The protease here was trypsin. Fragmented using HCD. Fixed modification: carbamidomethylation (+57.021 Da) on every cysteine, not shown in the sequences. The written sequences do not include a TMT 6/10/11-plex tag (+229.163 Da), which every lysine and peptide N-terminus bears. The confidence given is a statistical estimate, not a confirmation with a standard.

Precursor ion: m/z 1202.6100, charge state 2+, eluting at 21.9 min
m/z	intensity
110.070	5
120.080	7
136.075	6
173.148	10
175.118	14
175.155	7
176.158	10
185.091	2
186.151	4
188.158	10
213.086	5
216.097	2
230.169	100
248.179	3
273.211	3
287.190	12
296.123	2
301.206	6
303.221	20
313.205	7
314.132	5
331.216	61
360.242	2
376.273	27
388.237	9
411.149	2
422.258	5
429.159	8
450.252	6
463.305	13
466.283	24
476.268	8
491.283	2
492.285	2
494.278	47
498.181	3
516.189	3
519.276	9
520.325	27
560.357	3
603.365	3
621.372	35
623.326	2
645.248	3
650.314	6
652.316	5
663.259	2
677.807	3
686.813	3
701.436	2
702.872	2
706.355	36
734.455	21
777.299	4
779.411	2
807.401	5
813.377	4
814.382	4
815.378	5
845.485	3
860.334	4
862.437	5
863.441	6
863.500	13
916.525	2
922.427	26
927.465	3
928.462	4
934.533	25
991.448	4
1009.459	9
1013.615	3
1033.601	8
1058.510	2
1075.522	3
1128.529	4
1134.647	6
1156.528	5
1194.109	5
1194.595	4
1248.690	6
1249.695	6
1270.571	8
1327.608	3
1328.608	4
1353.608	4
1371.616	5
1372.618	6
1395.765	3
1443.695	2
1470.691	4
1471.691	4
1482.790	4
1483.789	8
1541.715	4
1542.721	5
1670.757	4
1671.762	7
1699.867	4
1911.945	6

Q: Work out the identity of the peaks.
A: 376.273 is y1, 463.305 is y2, 520.325 is y3, 621.372 is y4, 734.455 is y5, 863.500 is y6, 934.533 is y7, 1033.601 is y8, 1134.647 is y9, 1248.690 is y10, 1395.765 is y11, 1482.790 is y12, 331.216 is b1, 494.278 is b2, 706.355 is b4, 807.401 is b5, 922.427 is b6, 1009.459 is b7, 1156.528 is b8, 1270.571 is b9, 1371.616 is b10, 1470.691 is b11, 1541.715 is b12, 1670.757 is b13, 603.365 is y4-H2O, 845.485 is y6-H2O, 916.525 is y7-H2O, 476.268 is b2-H2O, 991.448 is b7-H2O, 1353.608 is b10-H2O, 303.221 is a1, 466.283 is a2, 779.411 is a5, 1128.529 is a8, 185.091 is internal-PD-CO, 213.086 is internal-PD, 216.097 is internal-NT, 296.123 is internal-PDT-H2O, 314.132 is internal-PDT, 429.159 is internal-PDTD, 516.189 is internal-PDTDS, 663.259 is internal-PDTDSF, 120.080 is Imm-F, 136.075 is Imm-Y, 230.169 is intact tag, 1249.695 is y10 iso1, 1372.618 is b10 iso1, 1471.691 is b11 iso1, 1483.789 is y12 iso1, 1542.721 is b12 iso1, 1671.762 is b13 iso1

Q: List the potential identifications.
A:
1. TYPDTDSFNTVAEITGSK 0.99

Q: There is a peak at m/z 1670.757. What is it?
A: m/z 1670.757: b13, the first 13 residues (TYPDTDSFNTVAE), charge 1+.